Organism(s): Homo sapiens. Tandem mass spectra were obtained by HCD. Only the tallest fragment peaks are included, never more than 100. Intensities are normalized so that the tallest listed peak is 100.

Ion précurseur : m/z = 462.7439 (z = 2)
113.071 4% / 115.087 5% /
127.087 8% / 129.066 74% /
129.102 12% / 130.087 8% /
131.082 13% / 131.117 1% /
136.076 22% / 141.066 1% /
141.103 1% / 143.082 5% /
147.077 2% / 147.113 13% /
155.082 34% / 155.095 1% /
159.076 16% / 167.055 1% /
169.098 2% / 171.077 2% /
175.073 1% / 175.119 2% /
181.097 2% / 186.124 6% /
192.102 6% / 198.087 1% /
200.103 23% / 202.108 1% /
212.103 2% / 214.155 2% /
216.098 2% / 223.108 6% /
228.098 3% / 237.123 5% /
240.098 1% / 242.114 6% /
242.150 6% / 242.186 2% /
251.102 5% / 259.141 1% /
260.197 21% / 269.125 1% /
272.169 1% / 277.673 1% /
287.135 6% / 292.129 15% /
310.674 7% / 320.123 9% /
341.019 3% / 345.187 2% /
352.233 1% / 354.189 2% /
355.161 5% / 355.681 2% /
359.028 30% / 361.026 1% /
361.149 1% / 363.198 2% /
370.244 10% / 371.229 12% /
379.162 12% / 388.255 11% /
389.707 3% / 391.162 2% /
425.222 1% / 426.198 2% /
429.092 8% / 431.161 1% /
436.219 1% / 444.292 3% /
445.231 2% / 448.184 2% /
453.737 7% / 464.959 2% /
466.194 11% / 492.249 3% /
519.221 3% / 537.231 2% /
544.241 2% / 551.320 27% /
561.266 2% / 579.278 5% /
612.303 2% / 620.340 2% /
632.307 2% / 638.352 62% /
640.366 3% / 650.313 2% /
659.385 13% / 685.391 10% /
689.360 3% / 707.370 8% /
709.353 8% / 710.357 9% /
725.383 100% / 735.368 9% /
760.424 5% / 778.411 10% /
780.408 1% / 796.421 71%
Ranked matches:
1. GAASSYQLK, 0.99
Formula: C40H65N11O14 | Theoretical neutral mass: 923.4712 Da | Error: +2.2 ppm | Explained intensity: 72% | Cleavages seen: 7 of 8 | Observed mass: 923.473 Da | Order not shown by the fragments: G1-A2
Labelled peaks: 147.11 [y1] | 260.20 [y2] | 388.26 [y3] | 551.32 [y4] | 638.35 [y5] | 725.38 [y6] | 363.20 [y6(2+)] | 796.42 [y7] | 129.07 [b2] | 200.10 [b3] | 287.14 [b4] | 537.23 [b6] | 129.10 [y1-H2O] | 130.09 [y1-NH3] | 242.19 [y2-H2O] | 370.24 [y3-H2O] | 371.23 [y3-NH3] | 620.34 [y5-H2O] | 310.67 [y5-H2O(2+)] | 707.37 [y6-H2O] | 354.19 [y6-H2O(2+)] | 778.41 [y7-H2O] | 389.71 [y7-H2O(2+)] | 269.13 [b4-H2O] | 519.22 [b6-H2O] | 259.14 [a4] | 453.74 [parent-H2O(2+)] | 115.09 [AA-CO internal] | 131.08 [AS-CO internal] | 141.07 [AS-H2O internal] | 143.08 [AA internal] | 147.08 [SS-CO internal] | 159.08 [AS internal] | 175.07 [SS internal] | 214.16 [QL-CO internal] | 223.11 [SY-CO internal] | 242.15 [QL internal] | 251.10 [SY internal] | 292.13 [YQ internal] | 361.15 [SYQ-H2O internal] | 379.16 [SYQ internal] | 466.19 [SSYQ internal] | 492.25 [SYQL internal] | 136.08 [Y immonium]